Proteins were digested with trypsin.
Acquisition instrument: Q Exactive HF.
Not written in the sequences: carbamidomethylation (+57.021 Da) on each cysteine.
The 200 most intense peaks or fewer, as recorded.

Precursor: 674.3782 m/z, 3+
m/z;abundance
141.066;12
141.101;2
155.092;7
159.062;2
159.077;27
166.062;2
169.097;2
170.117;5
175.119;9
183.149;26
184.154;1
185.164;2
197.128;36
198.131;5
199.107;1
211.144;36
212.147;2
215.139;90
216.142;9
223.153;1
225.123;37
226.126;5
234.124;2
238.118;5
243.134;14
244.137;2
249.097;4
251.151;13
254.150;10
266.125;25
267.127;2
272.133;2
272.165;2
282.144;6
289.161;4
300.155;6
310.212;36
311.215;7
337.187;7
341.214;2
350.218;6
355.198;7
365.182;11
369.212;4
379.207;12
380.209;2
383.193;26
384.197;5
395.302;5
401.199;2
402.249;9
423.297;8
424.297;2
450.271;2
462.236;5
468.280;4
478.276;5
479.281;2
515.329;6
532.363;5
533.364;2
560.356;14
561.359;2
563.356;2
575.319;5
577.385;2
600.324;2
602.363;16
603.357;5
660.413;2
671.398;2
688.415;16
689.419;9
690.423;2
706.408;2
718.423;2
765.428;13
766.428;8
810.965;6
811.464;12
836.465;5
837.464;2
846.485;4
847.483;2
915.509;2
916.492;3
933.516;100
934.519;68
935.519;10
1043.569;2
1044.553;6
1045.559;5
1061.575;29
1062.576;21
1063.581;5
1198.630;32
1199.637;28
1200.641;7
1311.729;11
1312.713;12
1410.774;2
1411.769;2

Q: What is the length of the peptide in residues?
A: Its length is 18 residues.

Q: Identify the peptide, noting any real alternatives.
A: ELGTPLVIHQPAYSILNR (very strong)

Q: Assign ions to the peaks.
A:
y8+ 933.516
a2+ 215.139
y8+ 13C 934.519
b2-H2O+ 225.123
internal-PLV 310.212
internal-PL 211.144
y10+ 1198.630
y9+ 1061.575
y10+ 13C 1199.637
internal-GT 159.077
b4-H2O+ 383.193
internal-PL-CO 183.149
internal-HQ 266.125
y9+ 13C 1062.576
internal-PLVIHQ 688.415
y5+ 602.363
internal-PLVIH 560.356
b2+ 243.134
internal-IH 251.151
y6+ 765.428
internal-GT-H2O 141.066
internal-IHQ 379.207
y11+ 1311.729
y8+ 13C2 935.519
y3+ 402.249
internal-PLVIHQ 13C 689.419
a2+ 13C 216.142
y1+ 175.119
internal-PLVI 423.297
y6+ 13C 766.428
internal-PLV 13C 311.215
y10+ 13C2 1200.641
y9-NH3+ 1044.553
b3-H2O+ 282.144
b3+ 300.155
y4+ 515.329
internal-VIH 350.218
y14++ 810.965
internal-VIHQ 478.276
b4-H2O+ 13C 384.197
y9+ 13C2 1063.581
b2-H2O+ 13C 226.126
y7+ 836.465
y9-NH3+ 13C 1045.559
internal-LGTP 369.212
y2+ 289.161
y8-NH3+ 916.492
y12+ 1410.774
internal-PA 169.097
y9-H2O+ 1043.569
internal-PLVIH 13C 561.359
internal-IHQ 13C 380.209
internal-PL 13C 212.147
b4+ 401.199
internal-PLVI 13C 424.297
internal-HQ 13C 267.127
y2-NH3+ 272.133
y7+ 13C 837.464
internal-PLVIHQ 13C2 690.423
y8-H2O+ 915.509
b2+ 13C 244.137
y12+ 13C 1411.769
internal-PA-CO 141.101
a3+ 272.165
internal-VIHQ 13C 479.281
internal-PL-CO 13C 184.154
internal-TP 199.107
internal-IH-CO 223.153

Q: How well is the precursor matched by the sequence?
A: The deviation from the calculated m/z of 674.3775 is +1.1 ppm.

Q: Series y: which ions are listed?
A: y1, y2, y3, y4, y5, y6, y7, y8, y9, y10, y11, y12 and y14.

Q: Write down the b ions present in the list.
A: b2, b3 and b4.

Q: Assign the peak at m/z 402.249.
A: The ion observed at m/z 402.249 is y3+. It represents the last 3 residues (LNR), charge 1+.